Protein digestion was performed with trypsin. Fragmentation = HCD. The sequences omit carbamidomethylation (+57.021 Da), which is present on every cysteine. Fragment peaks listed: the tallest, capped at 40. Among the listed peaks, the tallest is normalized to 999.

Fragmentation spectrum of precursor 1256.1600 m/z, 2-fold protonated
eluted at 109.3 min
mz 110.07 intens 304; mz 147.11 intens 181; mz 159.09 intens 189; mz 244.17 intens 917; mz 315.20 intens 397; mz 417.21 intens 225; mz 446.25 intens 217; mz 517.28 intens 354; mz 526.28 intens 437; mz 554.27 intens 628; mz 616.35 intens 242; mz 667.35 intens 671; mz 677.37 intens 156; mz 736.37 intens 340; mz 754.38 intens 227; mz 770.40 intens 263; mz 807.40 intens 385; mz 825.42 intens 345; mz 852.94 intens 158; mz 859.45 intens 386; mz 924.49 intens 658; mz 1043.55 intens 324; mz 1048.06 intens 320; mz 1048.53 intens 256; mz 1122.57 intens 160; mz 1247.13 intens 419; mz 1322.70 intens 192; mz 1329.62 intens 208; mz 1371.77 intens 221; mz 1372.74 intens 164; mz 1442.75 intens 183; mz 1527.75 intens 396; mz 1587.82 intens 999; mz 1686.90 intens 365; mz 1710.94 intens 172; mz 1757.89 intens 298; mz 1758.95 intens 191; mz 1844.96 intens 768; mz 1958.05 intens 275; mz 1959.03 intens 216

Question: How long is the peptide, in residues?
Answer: 23 amino acid residues.

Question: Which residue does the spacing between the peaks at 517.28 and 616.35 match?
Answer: Gap: 99.07 | Match: valine (V) | Residue mass: 99.07

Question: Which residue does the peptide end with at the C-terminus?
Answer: K, that is, lysine.

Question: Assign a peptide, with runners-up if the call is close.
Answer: [Acetyl]-LFNHLSAVSESIQALGWVAMAPK - 99%

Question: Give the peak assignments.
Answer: imm(H) 110.07, y1 147.11, imm(W) 159.09, y2 244.17, y3 315.20, b3 417.21, y4 446.25, y5 517.28, a4 526.28, b4 554.27, y6 616.35, b5 667.35, y13-H2O²⁺ 677.37, b6-H2O 736.37, b6 754.38, b14²⁺ 770.40, b7 825.42, y8 859.45, b8 924.49, y10 1043.55, y20²⁺ 1048.06, b10-H2O 1122.57, precursor-H2O²⁺ 1247.13, b12-H2O 1322.70, y13 1371.77, y15 1587.82, y16 1686.90, y17 1757.89, y18 1844.96, y19 1958.05

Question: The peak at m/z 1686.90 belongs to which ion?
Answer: The peak at m/z 1686.90 is the ion y16, which here means the last 16 residues (VSESIQALGWVAMAPK), charge 1+.

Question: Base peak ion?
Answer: m/z 1587.82 = y15; the last 15 residues (SESIQALGWVAMAPK), charge 1+.

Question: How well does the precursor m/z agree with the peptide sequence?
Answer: The theoretical value, m/z 1256.1569, yields a relative error of +2.5 ppm.